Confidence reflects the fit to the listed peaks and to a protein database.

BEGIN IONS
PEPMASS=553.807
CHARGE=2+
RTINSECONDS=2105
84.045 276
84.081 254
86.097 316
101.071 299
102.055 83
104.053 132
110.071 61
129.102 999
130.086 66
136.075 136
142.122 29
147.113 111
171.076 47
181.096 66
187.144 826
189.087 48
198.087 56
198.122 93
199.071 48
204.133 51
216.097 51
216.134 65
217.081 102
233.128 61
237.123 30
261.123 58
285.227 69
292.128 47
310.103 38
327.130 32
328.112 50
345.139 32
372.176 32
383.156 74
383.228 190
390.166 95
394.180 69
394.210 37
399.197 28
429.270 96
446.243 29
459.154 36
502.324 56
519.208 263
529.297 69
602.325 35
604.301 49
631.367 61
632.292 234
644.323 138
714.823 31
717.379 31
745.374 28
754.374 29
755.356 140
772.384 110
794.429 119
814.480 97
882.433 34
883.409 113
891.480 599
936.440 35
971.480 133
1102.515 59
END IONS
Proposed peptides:
  SKPYEEILK - confident
Elemental formula: C51H83N11O16 | Theoretical neutral mass: 1105.6019 Da | Intensity explained: 50% | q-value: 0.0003 | Order not shown by the fragments: S1-K2, E6-L8
Peak identities:
84.045,imm E-H2O
84.081,imm K-NH3
86.097,imm L/I
102.055,imm E
129.102,y1-H2O
130.086,y1-NH3
136.075,imm Y
147.113,y1
198.122,b2-H2O
216.134,b2
372.176,int. EEI
390.166,int. PYE
446.243,y7++
502.324,y4
519.208,int. PYEE
631.367,y5
632.292,int. PYEEI
745.374,int. PYEEIL
794.429,y6
891.480,y7

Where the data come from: Sample source (organism): Schistosoma mansoni. Recorded for this sample: material: esophageal fragment of adult worm; time: adult, 45 days after mouse infection. Proteolysis: trypsin. Data were collected on Q Exactive HF.